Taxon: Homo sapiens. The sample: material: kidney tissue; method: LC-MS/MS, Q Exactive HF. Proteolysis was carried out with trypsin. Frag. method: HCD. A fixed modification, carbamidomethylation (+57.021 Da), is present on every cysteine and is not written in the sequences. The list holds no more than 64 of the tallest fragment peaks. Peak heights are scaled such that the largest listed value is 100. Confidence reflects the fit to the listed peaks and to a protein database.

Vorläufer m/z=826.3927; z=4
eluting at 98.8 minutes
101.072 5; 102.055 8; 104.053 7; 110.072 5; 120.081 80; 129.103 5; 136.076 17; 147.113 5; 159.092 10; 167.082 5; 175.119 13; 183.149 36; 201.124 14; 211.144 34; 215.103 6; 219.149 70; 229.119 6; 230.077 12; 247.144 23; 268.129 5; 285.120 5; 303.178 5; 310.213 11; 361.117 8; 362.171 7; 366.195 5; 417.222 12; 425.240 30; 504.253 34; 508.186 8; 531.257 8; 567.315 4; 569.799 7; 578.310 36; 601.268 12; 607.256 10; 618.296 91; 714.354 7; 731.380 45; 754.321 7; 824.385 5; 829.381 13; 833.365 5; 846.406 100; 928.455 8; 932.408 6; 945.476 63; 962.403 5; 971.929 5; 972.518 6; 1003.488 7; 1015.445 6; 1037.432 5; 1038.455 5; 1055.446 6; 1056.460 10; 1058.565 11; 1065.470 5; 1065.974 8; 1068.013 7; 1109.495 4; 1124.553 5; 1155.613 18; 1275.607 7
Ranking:
* FVDGGMFATELEYMRDPSTPLVDLNSNQR: high
PTMs: none; Chemical formula: C143H220N38O48S2; Calculated monoisotopic mass: 3301.5384 Da; Precursor error: +1.0 ppm; Intensity explained: 89%; Backbone bonds with an ion: 17 of 28; Protein: Phosphoinositide 3-kinase regulatory subunit 4 (PIK3R4, Q99570); Organism: Homo sapiens
Annotation: {"Imm-Q": 101.07, "Imm-E": 102.06, "Imm-M": 104.05, "Imm-F": 120.08, "Imm-Y": 136.08, "y1": 175.12, "int(PL-CO)": 183.15, "int(DL-CO)": 201.12, "int(PL)": 211.14, "int(VD)": 215.10, "a2": 219.15, "int(DL)": 229.12, "int(DGG)": 230.08, "b2": 247.14, "y2": 303.18, "int(PLV)": 310.21, "int(DGGM)": 361.12, "b3": 362.17, "y6²⁺": 366.20, "y3": 417.22, "int(PLVD)": 425.24, "y4": 504.25, "y10-NH3²⁺": 569.80, "y10²⁺": 578.31, "y5-NH3": 601.27, "b6": 607.26, "y5": 618.30, "y6-NH3": 714.35, "y6": 731.38, "b7": 754.32, "y7-NH3": 829.38, "y7": 846.41, "y8-NH3": 928.46, "y8": 945.48, "b17-NH3²⁺": 971.93, "y17²⁺": 1003.49, "b18-NH3²⁺": 1015.45, "b10-H2O": 1037.43, "b10": 1055.45, "y9": 1058.57, "b19-H2O²⁺": 1065.47, "b19-H2O²⁺ 13C": 1065.97, "y18²⁺": 1068.01, "y19²⁺": 1124.55, "y10": 1155.61}